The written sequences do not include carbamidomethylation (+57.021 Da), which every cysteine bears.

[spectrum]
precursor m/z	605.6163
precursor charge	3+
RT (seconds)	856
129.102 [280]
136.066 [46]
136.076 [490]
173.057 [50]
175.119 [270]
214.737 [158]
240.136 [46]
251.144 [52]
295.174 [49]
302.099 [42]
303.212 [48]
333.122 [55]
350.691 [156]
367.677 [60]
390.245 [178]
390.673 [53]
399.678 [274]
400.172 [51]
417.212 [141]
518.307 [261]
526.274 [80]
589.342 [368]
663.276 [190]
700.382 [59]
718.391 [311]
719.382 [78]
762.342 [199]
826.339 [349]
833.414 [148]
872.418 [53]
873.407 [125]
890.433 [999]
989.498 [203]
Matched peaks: no assignments
Top hit: no confident match
Observed mass: 1813.827 Da

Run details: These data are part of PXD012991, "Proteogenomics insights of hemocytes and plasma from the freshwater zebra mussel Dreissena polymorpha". The sample analysed here came from Dreissena polymorpha. Cleaved with trypsin. MS/MS acquired on Q Exactive.